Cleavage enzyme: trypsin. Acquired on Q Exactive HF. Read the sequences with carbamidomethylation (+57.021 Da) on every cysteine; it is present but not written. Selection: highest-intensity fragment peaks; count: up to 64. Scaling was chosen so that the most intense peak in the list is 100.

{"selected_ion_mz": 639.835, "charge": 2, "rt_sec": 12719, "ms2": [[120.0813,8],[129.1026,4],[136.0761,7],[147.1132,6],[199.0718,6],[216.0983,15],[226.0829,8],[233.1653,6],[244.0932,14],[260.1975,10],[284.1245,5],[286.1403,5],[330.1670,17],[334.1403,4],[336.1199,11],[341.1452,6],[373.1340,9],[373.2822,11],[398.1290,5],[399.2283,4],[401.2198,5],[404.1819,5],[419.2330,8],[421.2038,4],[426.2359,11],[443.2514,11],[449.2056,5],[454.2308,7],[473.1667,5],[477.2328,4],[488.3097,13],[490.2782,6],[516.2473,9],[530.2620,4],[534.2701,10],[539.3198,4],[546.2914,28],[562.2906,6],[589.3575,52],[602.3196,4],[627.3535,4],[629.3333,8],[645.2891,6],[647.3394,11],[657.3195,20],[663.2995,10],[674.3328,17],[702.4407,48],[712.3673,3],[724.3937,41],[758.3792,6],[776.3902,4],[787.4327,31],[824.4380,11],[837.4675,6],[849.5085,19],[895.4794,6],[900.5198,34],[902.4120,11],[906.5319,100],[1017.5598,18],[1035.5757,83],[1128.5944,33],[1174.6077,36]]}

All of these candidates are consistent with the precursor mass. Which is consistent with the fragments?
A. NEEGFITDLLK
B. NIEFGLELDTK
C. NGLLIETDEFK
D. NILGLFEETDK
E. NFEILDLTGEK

NEEGFITDLLK (A). The b and y ion matches total 11 for A, 1 for B, 1 for C, 2 for D and 2 for E.

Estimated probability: 99%
Labelled peaks:
| m/z | ion |
|---|---|
| 120.0813 | immonium F |
| 129.1026 | y1-H2O |
| 147.1132 | y1 |
| 216.0983 | a2 |
| 226.0829 | b2-H2O |
| 244.0932 | b2 |
| 260.1975 | y2 |
| 330.1670 | int ITD |
| 334.1403 | int EGF |
| 373.1340 | b3 |
| 373.2822 | y3 |
| 419.2330 | int GFIT |
| 443.2514 | int ITDL |
| 477.2328 | int FITD |
| 488.3097 | y4 |
| 589.3575 | y5 |
| 702.4407 | y6 |
| 849.5085 | y7 |
| 906.5319 | y8 |
| 1017.5598 | y9-H2O |
| 1035.5757 | y9 |